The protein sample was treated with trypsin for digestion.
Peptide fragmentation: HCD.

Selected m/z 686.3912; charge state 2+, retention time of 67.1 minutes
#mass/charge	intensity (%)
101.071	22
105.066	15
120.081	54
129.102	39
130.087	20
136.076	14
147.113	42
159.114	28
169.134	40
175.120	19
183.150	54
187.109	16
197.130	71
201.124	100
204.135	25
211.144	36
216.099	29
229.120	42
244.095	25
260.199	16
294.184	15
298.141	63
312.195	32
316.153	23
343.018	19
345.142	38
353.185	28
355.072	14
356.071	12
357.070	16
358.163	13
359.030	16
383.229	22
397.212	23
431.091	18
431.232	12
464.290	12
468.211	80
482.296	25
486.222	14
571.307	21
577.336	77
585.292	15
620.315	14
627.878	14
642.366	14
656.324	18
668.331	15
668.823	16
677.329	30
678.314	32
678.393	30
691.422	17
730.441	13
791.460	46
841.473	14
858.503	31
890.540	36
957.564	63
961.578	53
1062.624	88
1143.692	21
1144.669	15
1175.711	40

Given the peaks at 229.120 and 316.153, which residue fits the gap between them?
Measured gap 87.033 versus residue mass 87.032: a match to serine (S).

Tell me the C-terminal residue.
Lysine, written K.

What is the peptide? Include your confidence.
#1 DLSVVQDELILK, high

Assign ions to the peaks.
101.07,Q immonium
129.10,y1-H2O
130.09,y1-NH3
147.11,y1
201.12,a2
229.12,b2
260.20,y2
298.14,b3-H2O
316.15,b3
358.16,internal-DEL
397.21,b4-H2O
486.22,internal-QDEL
730.44,y6
841.47,y7-NH3
858.50,y7
957.56,y8
Likely interfering peptide: VPLTAVLTPSFVK [z=2] - b2 197.13, y5 577.34, y8 890.54, y9 961.58, y10 1062.62, y11 1175.71